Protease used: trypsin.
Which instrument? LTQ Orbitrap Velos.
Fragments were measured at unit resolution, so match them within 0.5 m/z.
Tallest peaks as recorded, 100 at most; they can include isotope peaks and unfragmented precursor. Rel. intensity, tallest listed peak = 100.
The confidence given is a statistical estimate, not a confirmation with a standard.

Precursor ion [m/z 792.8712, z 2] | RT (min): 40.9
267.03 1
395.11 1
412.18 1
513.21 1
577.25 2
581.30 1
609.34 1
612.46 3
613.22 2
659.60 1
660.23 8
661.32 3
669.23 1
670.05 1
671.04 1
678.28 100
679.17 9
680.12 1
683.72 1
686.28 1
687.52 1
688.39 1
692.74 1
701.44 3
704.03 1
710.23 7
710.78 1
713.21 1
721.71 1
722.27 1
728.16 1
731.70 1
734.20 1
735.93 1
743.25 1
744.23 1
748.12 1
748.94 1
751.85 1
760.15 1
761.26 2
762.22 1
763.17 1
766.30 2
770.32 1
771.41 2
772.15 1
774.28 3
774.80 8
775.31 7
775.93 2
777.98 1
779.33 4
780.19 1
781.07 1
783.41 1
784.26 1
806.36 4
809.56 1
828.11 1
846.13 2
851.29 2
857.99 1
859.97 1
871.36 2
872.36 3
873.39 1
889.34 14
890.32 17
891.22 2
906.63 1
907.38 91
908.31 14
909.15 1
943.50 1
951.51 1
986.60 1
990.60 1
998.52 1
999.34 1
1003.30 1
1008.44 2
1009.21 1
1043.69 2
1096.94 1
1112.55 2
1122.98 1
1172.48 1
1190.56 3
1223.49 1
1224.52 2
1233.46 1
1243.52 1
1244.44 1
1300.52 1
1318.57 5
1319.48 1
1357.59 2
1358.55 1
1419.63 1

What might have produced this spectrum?
  VTFNDTTQPWQTF 99%

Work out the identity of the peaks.
678.28 [y5 or b6] | 907.38 [y7] | 890.32 [b8-NH3] | 908.31 [y7 13C] | 889.34 [b8-H2O or y7-H2O] | 1318.57 [b11] | 806.36 [y6] | 779.33 [b7] | 1190.56 [b10] | 1008.44 [y8] | 577.25 [b5] | 891.22 [b8-NH3 13C] | 780.19 [b7 13C] | 1319.48 [b11 13C]

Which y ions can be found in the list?
y6, y7 and y8.